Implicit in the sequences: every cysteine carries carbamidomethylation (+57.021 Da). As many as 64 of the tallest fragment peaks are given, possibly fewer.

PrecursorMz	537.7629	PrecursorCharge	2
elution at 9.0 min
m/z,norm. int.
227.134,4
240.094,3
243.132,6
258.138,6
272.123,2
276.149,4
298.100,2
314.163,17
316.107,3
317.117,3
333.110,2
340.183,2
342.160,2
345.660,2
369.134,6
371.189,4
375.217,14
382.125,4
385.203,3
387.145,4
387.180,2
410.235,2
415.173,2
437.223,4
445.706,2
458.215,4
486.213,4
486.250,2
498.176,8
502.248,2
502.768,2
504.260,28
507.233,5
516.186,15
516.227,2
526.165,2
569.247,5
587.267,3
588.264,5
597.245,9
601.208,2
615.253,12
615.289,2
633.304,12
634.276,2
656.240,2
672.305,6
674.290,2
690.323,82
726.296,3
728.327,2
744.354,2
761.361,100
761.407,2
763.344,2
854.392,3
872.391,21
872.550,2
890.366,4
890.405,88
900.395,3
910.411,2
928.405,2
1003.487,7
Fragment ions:
y2: 276.15
y3: 375.22
y4: 504.26
y5: 633.30
y6: 690.32
y6++: 345.66
y7: 761.36
y8: 890.41
y8++: 445.71
y9: 1003.49
y9++: 502.25
b3: 314.16
b4: 385.20
b9: 928.41
y2-H2O: 258.14
y4-H2O: 486.25
y5-H2O: 615.29
y6-H2O: 672.31
y8-H2O: 872.39
b9-H2O: 910.41
internal LE: 243.13
internal LEAG: 371.19
internal EAGE: 387.15
Hits: {"ALEAGEEVEK": "very strong, 99%"}
Mods: none
Intensity explained: 73%
Cleavages seen: 9 of 9
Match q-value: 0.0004
Order not fixed by the main ion series: none

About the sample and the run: The protease here was trypsin.